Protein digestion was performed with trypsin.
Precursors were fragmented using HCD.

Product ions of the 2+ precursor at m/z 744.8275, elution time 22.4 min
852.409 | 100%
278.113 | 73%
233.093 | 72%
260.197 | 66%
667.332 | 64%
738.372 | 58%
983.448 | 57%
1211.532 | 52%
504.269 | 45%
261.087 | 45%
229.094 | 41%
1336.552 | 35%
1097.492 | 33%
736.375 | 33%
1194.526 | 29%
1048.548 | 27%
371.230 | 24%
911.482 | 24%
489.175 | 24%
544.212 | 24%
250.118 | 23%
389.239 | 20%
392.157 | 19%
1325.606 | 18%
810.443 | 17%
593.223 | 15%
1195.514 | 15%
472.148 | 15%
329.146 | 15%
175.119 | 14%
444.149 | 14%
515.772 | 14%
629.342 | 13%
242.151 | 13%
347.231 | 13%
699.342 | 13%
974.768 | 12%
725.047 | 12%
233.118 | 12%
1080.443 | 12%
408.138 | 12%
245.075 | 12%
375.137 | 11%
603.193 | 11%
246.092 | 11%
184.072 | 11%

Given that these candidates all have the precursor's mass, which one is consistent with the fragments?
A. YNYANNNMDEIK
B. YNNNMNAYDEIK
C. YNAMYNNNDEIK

Option B, YNNNMNAYDEIK. Matched b and y ions stand at 5 for A, 11 for B and 5 for C.

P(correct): 0.99
Assignments: 229.094 (internal-NN) | 245.075 (internal-DE) | 246.092 (internal-NM) | 250.118 (a2) | 260.197 (y2) | 261.087 (b2-17) | 278.113 (b2) | 371.230 (y3-18) | 389.239 (y3) | 392.157 (b3) | 408.138 (internal-YDE) | 489.175 (b4-17) | 504.269 (y4) | 667.332 (y5) | 738.372 (y6) | 852.409 (y7) | 983.448 (y8) | 1097.492 (y9) | 1211.532 (y10)
Likely also present: EAAGIHTTTFNSIK, charge 2, m/z 745.39; its peaks: 329.146 (b4) | 347.231 (y3) | 911.482 (y8) | 1048.548 (y9)